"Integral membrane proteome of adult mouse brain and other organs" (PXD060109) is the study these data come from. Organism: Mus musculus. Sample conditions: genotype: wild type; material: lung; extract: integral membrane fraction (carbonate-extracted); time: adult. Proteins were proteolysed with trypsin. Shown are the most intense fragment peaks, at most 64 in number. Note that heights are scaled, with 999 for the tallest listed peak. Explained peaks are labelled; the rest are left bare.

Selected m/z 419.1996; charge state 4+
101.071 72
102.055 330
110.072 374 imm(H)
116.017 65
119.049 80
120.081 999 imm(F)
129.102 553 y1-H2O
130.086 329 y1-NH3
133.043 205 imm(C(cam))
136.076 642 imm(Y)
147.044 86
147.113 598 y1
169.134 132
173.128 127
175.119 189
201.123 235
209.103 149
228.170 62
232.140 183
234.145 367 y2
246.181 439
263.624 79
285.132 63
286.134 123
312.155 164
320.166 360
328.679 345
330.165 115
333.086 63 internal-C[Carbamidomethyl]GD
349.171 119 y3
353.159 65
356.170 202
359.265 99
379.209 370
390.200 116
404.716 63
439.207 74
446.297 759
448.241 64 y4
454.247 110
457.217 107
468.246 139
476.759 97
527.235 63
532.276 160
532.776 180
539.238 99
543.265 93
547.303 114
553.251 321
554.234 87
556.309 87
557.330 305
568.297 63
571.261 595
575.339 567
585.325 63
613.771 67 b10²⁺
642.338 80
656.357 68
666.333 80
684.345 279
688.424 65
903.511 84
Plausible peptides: {"YPVHFHLC[Carbamidomethyl]GDVDSK": "90%"}
Bond coverage: 4 of 13; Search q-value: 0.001; Protein's organism: Mus musculus; Neutral mass: 1672.769 Da; Order not fixed by the main ion series: Y1-D10